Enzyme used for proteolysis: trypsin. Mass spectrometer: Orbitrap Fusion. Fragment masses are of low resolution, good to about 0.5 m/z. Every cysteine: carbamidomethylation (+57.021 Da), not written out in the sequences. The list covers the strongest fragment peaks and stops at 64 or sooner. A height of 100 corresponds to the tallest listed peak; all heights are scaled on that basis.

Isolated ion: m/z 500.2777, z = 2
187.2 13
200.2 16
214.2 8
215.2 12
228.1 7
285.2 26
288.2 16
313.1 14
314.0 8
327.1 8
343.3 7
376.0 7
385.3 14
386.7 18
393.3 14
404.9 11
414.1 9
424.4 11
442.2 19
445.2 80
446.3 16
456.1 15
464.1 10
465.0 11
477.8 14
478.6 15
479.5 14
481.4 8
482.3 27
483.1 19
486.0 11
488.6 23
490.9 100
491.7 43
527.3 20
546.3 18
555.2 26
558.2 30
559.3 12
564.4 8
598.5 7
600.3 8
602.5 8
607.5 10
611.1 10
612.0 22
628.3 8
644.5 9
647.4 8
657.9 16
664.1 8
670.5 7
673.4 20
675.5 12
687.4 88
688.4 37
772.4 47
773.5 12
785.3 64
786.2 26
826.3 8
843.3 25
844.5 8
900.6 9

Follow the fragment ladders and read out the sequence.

Charge 2+ and m/z 500.2777 put the neutral mass of the precursor at 998.541 Da.

y ions: C-terminus first, starting mass water plus a proton (19.018):
y ion 445.2: +426.2 = an unread stretch
y ion 558.2: +113.0 = L/I
y ion 687.4: +129.2 = E
y ion 843.3: +155.9 = a gap that could be R, or G + V
y ion 900.6: +57.3 = G
MH+ - last y ion: 98.9 = V

Series: b; read from: N-terminus; start: a proton (1.007):
b ion 214.2: +213.2 = a gap that could be G + R, or N + V
b ion 313.1: +98.9 = V
b ion 442.2: +129.1 = E
b ion 555.2: +113.0 = L/I
MH+ minus water minus the last b ion: 426.3 = an unread stretch

Between the cleavages of b 214.2 and y 843.3, by the precursor mass: 56.9 = G

Putting the steps together: VGGVEL[gap 426.2]. This is not a full sequence. Leu and Ile weigh the same, so both are written L.

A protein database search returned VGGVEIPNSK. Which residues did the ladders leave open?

PNSK accounts for the 426.2 gap (calc. 426.223).
Peptide mass: 998.540 Da (calculated).

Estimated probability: 0.99
Peak identities: 445.2 y_4, 558.2 y_5 +I, 687.4 y_6 +E, 843.3 y_8 +GV, 900.6 y_9 +G, 214.2 b_3 +VGG, 313.1 b_4 +V, 442.2 b_5 +E, 555.2 b_6 +I, 826.3 y_8-NH3, 285.2 a_4, 490.9 prec-H2O^2+, 446.3 y_4 iso1, 559.3 y_5 iso1, 688.4 y_6 iso1, 844.5 y_8 iso1